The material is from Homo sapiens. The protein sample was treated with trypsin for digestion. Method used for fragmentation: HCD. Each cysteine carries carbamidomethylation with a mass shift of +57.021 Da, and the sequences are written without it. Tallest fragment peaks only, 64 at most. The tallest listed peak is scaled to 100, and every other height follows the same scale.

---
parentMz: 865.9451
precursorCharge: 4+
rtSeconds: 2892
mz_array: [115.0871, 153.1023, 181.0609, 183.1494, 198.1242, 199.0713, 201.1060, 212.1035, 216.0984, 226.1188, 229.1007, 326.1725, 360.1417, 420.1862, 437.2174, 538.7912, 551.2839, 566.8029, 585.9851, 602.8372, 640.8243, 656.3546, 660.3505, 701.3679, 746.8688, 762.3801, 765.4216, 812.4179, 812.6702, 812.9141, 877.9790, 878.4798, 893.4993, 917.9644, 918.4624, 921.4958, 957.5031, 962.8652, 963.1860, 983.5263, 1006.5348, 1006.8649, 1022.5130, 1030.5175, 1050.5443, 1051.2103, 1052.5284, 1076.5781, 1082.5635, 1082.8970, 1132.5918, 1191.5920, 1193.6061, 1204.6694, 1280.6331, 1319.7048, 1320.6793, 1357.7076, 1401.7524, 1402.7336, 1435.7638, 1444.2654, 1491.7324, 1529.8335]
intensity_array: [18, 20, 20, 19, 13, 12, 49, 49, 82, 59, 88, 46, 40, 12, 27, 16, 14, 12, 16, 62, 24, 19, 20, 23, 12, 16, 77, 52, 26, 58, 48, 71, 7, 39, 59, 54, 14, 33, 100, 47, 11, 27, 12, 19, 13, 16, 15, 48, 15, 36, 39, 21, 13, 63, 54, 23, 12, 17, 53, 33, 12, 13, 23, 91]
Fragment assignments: y10 at 1204.67 | y10²⁺ at 602.84 | y11 +D at 1319.70 | y11²⁺ at 660.35 | y13 +PI at 1529.83 | y13²⁺ at 765.42 | y15²⁺ +PQ at 877.98 | y17²⁺ +PN at 983.53 | y27³⁺ at 1006.53 | y29³⁺ +PM at 1082.56 | b2 +SQ at 216.10 | b2-NH3 at 199.07 | internal PID at 326.17 | internal PMM at 360.14 | internal PNPQ at 437.22 | internal PQPID at 551.28 | y15²⁺ iso1 at 878.48 | y27³⁺ iso1 at 1006.86 | y29³⁺ iso1 at 1082.90
Possible peptides:
#1 SQPMMPVSRPMGPVPNPQPIDPASLEEFKRK (90%)
Error: +1.4 ppm
Intensity explained: 38%